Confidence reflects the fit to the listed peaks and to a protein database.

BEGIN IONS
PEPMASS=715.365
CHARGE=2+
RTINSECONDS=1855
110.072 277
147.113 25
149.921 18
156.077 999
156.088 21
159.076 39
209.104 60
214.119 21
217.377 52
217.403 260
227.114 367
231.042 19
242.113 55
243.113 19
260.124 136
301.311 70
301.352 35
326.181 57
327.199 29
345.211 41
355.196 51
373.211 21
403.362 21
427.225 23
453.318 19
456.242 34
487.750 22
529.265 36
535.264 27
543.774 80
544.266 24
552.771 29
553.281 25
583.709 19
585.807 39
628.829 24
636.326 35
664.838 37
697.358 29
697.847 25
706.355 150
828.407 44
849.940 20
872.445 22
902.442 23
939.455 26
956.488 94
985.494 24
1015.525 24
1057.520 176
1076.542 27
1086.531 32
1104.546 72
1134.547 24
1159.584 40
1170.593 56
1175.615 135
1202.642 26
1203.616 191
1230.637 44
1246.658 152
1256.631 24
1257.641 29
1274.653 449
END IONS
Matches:
* TGTLTQNRMTVAH (99%)
Monoisotopic mass: 1428.7143 Da
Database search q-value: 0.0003
Observed mass: 1428.715 Da
Order not fixed by the main ion series: T5-Q6, N7-R8
Peak annotations: 156.077 = y1, 1274.653 = b12, 227.114 = y2, 110.072 = imm H, 1203.616 = b11, 1057.520 = y9, 1246.658 = a12, 706.355 = prec-H2O++, 260.124 = b3, 1175.615 = a11, 543.774 = b10-H2O++, 1104.546 = b10, 209.104 = y2-H2O, 326.181 = y3, 1170.593 = y10, 242.113 = b3-H2O, 355.196 = b4-H2O, 828.407 = y7, 345.211 = a4, 585.807 = y10++, 159.076 = b2, 664.838 = y12++, 529.265 = y9++, 636.326 = y11++, 456.242 = b5-H2O, 1086.531 = b10-H2O, 552.771 = b10++, 1257.641 = b12-NH3, 939.455 = y8-NH3, 985.494 = b9-H2O, 628.829 = b12-H2O++, 544.266 = b10-NH3++, 1256.631 = b12-H2O, 427.225 = y4, 872.445 = b8, 373.211 = b4

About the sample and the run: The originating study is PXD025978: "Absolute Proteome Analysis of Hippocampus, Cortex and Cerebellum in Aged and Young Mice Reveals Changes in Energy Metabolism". Species sampled: Mus musculus. Experimental condition: strain: C57BL/10J; extract: SDS lysate, MED FASP LysC and trypsin digest. Digestion was done with trypsin. Measured on Q Exactive HF (HCD).